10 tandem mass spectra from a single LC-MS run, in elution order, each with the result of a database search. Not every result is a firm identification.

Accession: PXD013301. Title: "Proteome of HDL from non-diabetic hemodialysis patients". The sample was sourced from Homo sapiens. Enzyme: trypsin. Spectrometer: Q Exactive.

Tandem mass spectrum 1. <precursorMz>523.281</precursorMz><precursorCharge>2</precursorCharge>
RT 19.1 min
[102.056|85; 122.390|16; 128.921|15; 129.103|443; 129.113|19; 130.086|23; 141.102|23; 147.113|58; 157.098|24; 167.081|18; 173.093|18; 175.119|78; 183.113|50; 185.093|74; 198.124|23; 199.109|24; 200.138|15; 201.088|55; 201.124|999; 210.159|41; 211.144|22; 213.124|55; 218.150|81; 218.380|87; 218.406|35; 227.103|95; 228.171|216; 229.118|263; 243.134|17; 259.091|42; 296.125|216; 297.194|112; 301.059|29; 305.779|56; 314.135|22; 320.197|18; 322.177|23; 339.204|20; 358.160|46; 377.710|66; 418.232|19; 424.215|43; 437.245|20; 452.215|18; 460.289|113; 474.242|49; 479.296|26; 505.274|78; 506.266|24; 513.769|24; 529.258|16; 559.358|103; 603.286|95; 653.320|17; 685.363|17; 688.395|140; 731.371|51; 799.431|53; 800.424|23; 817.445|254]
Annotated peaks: 147.113 y1 +K | 460.289 y3 +K(cam)Q | 559.358 y4 +V | 688.395 y5 +E | 817.445 y6 +E | 229.118 b2 +DL | 358.160 b3 +E | 129.103 y1-H2O | 130.086 y1-NH3 | 799.431 y6-H2O | 800.424 y6-NH3 | 201.124 a2 | 243.134 internal LE | 259.091 internal EE | 102.056 E immonium
What it could be: {"DLEEVK(cam)QK": "70%"}

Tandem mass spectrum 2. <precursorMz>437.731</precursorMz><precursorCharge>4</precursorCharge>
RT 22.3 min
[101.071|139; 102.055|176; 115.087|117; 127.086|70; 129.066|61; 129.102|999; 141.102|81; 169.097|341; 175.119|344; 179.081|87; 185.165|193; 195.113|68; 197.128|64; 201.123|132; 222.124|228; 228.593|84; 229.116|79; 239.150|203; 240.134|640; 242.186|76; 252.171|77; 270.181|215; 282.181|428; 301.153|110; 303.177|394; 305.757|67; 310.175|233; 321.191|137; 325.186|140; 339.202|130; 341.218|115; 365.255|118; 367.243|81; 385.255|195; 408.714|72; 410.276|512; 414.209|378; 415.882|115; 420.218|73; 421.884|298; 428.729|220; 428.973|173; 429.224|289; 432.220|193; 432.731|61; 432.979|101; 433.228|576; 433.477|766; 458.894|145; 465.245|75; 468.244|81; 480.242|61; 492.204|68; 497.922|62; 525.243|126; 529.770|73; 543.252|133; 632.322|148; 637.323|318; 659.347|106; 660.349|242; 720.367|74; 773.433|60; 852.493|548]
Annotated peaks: 175.119 y1 +R | 303.177 y3 +GA | 432.220 y4 +E | 632.322 y11^2+ | 421.884 y11^3+ | 497.922 y13^3+ +VE | 414.209 y4-H2O | 543.252 y5-NH3 | 239.150 b2-H2O | 240.134 b2-NH3 | 339.202 b3-NH3 | 468.244 b4-NH3 | 529.770 b9-NH3^2+ | 101.071 a1 | 433.228 prec-H2O^4+ | 433.477 prec-NH3^4+ | 367.243 internal PLR | 102.055 E immonium
What it could be: {"QKVEPLRAELQEGAR, carrying an aluminium ion in place of three protons (+23.958 Da) at an undetermined site": "40%"}

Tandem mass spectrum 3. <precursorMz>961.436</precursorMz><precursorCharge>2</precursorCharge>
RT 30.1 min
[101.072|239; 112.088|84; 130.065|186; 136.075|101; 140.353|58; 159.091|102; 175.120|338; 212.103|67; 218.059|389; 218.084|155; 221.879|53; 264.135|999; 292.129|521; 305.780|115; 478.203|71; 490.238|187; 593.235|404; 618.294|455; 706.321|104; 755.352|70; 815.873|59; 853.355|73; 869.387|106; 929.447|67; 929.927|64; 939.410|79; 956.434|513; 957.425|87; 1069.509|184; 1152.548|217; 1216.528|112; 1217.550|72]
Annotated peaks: 175.120 y1 +R | 490.238 y4 +NSN | 618.294 y5 +Q | 755.352 y6 +H | 869.387 y7 +N | 956.434 y8 +S | 1069.509 y9 +I | 815.873 y13^2+ | 292.129 b2 +(cam)-AY | 478.203 b3 +W | 593.235 b4 +D | 706.321 b5 +I | 853.355 b6 +M(ox) | 939.410 y8-NH3 | 1152.548 y10-CH4SO | 101.072 a1 | 264.135 a2 | 112.088 R-NH3 immonium | 136.075 Y immonium | 159.091 W immonium
What it could be: {"(cam)-AYWDIM(ox)ISNHQNSNR": "70%"}

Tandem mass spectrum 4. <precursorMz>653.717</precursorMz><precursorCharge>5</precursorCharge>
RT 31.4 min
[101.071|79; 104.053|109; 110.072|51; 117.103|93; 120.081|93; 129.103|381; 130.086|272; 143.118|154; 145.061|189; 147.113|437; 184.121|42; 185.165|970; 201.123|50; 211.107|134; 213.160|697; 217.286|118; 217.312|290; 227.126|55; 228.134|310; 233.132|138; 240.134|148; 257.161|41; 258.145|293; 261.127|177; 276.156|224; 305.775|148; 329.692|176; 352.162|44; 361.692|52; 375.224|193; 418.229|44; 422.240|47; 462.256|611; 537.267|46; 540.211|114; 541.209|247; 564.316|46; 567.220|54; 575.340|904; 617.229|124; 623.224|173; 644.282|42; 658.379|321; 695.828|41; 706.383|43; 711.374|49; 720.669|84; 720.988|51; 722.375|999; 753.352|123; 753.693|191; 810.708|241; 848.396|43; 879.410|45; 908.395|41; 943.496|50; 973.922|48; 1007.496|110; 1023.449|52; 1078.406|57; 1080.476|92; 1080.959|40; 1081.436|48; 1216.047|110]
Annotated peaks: 147.113 y1 +K | 276.156 y2 +E | 375.224 y3 +V | 462.256 y4 +S | 575.340 y5 +L | 722.375 y6 +M(ox) | 361.692 y6^2+ | 418.229 y7^2+ +I | 1007.496 y9 +N(deam)G | 213.160 b2 +VL | 564.316 b5 +VDH | 711.374 b6 +F | 695.828 b12^2+ | 753.352 b19^3+ | 810.708 b21^3+ +N(deam)G | 848.396 b22^3+ +I | 129.103 y1-H2O | 130.086 y1-NH3 | 258.145 y2-H2O | 658.379 y6-CH4SO | 329.692 y6-CH4SO^2+ | 185.165 a2 | 201.123 internal LS | 233.132 internal IM(ox)-CO | 261.127 internal IM(ox) | 352.162 internal VDH | 101.071 Q immonium | 104.053 M immonium | 110.072 H immonium | 120.081 F immonium | 753.693 b19^3+ 13C
What it could be: {"VLVDHFGYTKDDKHEQDMVN(deam)GIM(ox)LSVEK": "70%", "VLVDHFGYTKDDKHEQDM(ox)VN(deam)GIMLSVEK": "10%"}

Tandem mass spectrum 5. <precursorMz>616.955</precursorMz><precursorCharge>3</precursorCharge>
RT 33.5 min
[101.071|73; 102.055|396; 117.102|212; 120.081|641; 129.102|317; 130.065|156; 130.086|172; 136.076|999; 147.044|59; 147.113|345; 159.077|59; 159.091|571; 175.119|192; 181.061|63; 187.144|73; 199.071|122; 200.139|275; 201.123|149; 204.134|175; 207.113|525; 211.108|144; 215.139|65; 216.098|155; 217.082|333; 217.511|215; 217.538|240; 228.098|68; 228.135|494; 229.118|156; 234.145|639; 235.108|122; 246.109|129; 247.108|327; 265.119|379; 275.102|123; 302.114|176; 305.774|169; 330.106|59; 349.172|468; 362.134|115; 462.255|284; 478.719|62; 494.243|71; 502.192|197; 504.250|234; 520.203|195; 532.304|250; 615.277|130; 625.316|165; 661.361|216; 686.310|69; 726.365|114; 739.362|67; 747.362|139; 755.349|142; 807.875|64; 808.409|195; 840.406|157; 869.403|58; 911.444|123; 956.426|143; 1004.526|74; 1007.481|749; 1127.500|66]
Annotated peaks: 147.113 y1 +K | 234.145 y2 +S | 349.172 y3 +N(deam) | 462.255 y4 +L | 625.316 y5 +Y | 726.365 y6 +T | 840.406 y7 +N | 911.444 y8 +A | 129.102 y1-H2O | 130.086 y1-NH3 | 275.102 b2-H2O | 362.134 b3-H2O | 520.203 b5-H2O | 102.055 a1 | 265.119 a2 | 228.098 internal SGT-H2O | 246.109 internal SGT | 136.076 Y immonium
What it could be: {"EYSGTIASEANTYLN(deam)SK": "99%"}

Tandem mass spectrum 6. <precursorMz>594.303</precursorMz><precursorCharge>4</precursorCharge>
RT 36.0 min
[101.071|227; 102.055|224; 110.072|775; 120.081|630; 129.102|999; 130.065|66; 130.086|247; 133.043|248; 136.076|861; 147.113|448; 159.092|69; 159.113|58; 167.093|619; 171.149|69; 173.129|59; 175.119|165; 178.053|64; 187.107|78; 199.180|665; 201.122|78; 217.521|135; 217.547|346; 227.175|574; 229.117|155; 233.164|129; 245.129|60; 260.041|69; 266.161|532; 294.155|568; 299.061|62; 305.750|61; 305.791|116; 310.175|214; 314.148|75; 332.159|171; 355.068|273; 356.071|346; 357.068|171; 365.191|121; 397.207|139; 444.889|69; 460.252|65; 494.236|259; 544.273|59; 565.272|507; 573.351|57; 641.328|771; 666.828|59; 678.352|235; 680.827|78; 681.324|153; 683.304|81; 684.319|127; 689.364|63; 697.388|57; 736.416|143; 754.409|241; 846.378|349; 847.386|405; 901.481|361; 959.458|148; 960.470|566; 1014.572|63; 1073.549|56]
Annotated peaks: 147.113 y1 +K | 310.175 y2 +Y | 397.207 y3 +S | 544.273 y4 +F | 641.328 y5 +P | 754.409 y6 +L | 901.481 y7 +F | 1014.572 y8 +L | 294.155 b2 +H(cam)V | 365.191 b3 +A | 494.236 b4 +E | 565.272 b5 +A | 678.352 b6 +I | 680.827 b11^2+ | 129.102 y1-H2O | 130.086 y1-NH3 | 167.093 a1 | 266.161 a2 | 245.129 internal PF | 314.148 internal PFS-H2O | 332.159 internal PFS | 101.071 Q immonium | 102.055 E immonium | 110.072 H immonium | 120.081 F immonium | 133.043 C(cam) immonium | 136.076 Y immonium
What it could be: {"H(cam)VAEAIC(cam)KEQHLFLPFSYK": "40%", "(cam)-HVAEAIC(cam)KEQHLFLPFSYK": "35%"}

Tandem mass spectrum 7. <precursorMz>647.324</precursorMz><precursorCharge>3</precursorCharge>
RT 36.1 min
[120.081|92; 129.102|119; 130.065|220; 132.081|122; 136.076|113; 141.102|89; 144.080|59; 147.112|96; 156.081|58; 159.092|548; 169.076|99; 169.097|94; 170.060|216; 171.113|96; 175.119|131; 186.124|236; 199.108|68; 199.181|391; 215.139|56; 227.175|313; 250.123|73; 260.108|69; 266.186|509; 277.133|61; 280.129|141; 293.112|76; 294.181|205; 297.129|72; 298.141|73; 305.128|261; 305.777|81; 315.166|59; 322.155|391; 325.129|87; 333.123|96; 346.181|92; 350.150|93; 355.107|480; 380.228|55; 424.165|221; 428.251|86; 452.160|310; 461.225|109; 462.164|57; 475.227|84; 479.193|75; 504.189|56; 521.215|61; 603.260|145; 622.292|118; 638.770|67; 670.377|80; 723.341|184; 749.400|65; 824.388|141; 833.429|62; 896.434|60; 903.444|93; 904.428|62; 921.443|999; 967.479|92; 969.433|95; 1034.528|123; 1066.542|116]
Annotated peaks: 175.119 y1 +R | 346.181 y3 +NG | 475.227 y4 +E | 622.292 y5 +F | 723.341 y6 +T | 824.388 y7 +T | 921.443 y8 +P | 461.225 y8^2+ | 1034.528 y9 +I | 350.150 b2 +WY | 479.193 b3 +E | 903.444 y8-H2O | 322.155 a2 | 428.251 internal IEK(cam) | 120.081 F immonium | 136.076 Y immonium | 159.092 W immonium
What it could be: {"WYEIEK(cam)IPTTFENGR": "45%", "WYEIE(cam)KIPTTFENGR": "30%"}

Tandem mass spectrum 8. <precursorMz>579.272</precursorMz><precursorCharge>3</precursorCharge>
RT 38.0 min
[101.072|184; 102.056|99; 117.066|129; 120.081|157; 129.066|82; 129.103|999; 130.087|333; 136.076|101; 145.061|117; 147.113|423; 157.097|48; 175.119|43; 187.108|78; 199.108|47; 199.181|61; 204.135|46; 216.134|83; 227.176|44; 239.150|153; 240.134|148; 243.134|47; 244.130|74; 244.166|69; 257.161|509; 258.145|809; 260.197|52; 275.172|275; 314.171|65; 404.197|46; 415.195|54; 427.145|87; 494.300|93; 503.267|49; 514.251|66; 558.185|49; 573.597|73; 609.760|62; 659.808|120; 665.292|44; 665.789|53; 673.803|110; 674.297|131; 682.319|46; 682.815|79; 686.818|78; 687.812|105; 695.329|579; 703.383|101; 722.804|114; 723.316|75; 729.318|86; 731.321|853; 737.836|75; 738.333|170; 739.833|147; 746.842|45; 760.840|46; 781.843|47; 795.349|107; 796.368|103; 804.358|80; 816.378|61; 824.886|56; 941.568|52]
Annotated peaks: 147.113 y1 +K | 275.172 y2 +Q | 682.815 y10^2+ | 746.842 y11^2+ +Q | 796.368 y12^2+ +V | 824.886 y13^2+ +G | 145.061 b2 +SG | 244.130 b3 +V | 129.103 y1-H2O | 130.087 y1-NH3 | 257.161 y2-H2O | 258.145 y2-NH3 | 673.803 y10-H2O^2+ | 674.297 y10-NH3^2+ | 737.836 y11-H2O^2+ | 738.333 y11-NH3^2+ | 816.378 y13-NH3^2+ | 117.066 a2 | 216.134 a3 | 573.597 prec-NH3^3+ | 101.072 Q immonium | 136.076 Y immonium
What it could be: {"SGVQQLIQYYQDQK with a potassium ion in place of a proton (+37.956 Da) (unlocalised)": "40%"}

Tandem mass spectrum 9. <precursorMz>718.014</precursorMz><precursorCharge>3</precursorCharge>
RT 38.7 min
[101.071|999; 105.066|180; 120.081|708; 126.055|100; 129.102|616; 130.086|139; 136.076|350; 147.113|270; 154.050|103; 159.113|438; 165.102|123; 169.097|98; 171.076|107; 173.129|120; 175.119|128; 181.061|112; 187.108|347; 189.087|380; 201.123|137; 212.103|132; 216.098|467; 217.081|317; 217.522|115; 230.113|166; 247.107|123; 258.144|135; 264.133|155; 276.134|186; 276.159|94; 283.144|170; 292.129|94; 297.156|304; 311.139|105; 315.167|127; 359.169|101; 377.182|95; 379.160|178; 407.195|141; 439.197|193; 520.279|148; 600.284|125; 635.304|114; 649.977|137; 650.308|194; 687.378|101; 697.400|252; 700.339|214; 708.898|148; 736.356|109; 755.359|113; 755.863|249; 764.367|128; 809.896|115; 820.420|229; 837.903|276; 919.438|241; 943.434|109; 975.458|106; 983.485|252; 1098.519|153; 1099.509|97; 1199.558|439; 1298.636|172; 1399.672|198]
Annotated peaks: 147.113 y1 +K | 276.159 y2 +E | 407.195 y3 +M | 520.279 y4 +L | 635.304 y5 +D | 820.420 y7 +GK | 983.485 y8 +Y | 1098.519 y9 +D | 1199.558 y10 +T | 600.284 y10^2+ | 1298.636 y11 +V | 1399.672 y12 +T | 700.339 y12^2+ | 764.367 y13^2+ +Q | 837.903 y14^2+ +F | 919.438 y15^2+ +Y | 187.108 b2 +VS | 315.167 b3 +Q | 129.102 y1-H2O | 130.086 y1-NH3 | 258.144 y2-H2O | 755.359 y13-H2O^2+ | 755.863 y13-NH3^2+ | 169.097 b2-H2O | 297.156 b3-H2O | 159.113 a2 | 173.129 internal TV-CO | 189.087 internal TD-CO | 201.123 internal TV | 212.103 internal QT-H2O | 216.098 internal SQ | 217.081 internal TD | 230.113 internal QT | 264.133 internal QY-CO | 276.134 internal FQ | 283.144 internal YF-CO | 292.129 internal QY | 311.139 internal YF | 359.169 internal FQT-H2O | 377.182 internal FQT | 379.160 internal SQY | 439.197 internal QYF | 101.071 Q immonium | 120.081 F immonium | 136.076 Y immonium
What it could be: {"VSQYFQTVTDYGKDLMEK": "99%"}

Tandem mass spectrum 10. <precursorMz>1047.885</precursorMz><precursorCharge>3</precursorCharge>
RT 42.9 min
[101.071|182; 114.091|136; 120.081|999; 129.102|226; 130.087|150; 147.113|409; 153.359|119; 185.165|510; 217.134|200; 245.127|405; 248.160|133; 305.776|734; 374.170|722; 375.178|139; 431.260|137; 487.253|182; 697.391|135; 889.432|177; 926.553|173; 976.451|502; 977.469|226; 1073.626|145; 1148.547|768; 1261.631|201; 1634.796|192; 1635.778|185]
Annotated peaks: 147.113 y1 +K | 431.260 y4 +GNL | 889.432 y8 | 976.451 y9 +S | 1148.547 y11 +TA | 1261.631 y12 +I | 1634.796 y15 +PFE | 926.553 b9 | 1073.626 b10 +F | 129.102 y1-H2O | 130.087 y1-NH3 | 185.165 a2 | 217.134 internal PF-CO | 245.127 internal PF | 374.170 internal PFE | 487.253 internal PFEI | 101.071 Q immonium | 120.081 F immonium
What it could be: {"VIGTLKNSLFFSAQPFEITASTNNEGNLK selected as M+1": "90%"}